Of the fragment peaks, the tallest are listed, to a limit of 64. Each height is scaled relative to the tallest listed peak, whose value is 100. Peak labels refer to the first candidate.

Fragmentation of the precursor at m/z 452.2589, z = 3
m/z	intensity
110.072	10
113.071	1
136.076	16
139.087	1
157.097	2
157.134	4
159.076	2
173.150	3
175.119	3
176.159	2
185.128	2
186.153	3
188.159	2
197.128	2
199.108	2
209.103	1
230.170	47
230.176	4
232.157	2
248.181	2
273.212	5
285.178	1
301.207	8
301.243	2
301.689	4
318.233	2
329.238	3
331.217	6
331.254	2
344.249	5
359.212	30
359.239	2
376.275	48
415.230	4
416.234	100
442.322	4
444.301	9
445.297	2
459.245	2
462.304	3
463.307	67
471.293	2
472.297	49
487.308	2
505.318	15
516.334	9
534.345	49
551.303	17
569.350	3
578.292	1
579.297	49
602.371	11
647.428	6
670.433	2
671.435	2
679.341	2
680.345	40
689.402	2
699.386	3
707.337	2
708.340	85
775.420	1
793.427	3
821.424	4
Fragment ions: 376.275 -> y1 +K[TMT6plex], 463.307 -> y2 +S, 232.157 -> y2++, 534.345 -> y3 +A, 647.428 -> y4 +I, 301.207 -> b1 +[TMT6plex]-A, 416.234 -> b2 +D, 579.297 -> b3 +Y, 708.340 -> b4 +E, 821.424 -> b5 +I, 445.297 -> y2-H2O, 516.334 -> y3-H2O, 273.212 -> a1, 551.303 -> a3, 680.345 -> a4, 793.427 -> a5, 157.134 -> internal IA-CO, 159.076 -> internal AS, 185.128 -> internal IA, 136.076 -> immonium Y, 230.170 -> cleaved tag
Top candidate: [TMT6plex]-ADYEIASK[TMT6plex] (confidence 99%)
Molecular formula: C55[13C]8H101N11[15N]2O19 | Theoretical neutral mass: 1353.7546 Da | Mass error: +0.2 ppm | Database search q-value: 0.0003 | Neutral mass: 1353.755 Da | Order not fixed by the main ion series: none

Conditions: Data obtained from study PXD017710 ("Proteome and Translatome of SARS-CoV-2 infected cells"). Taxon: Homo sapiens. Sample details: run type: fraction series; material: cells; fraction: 3. Cleaved with trypsin. Fragmentation: HCD; instrument: Q Exactive HF.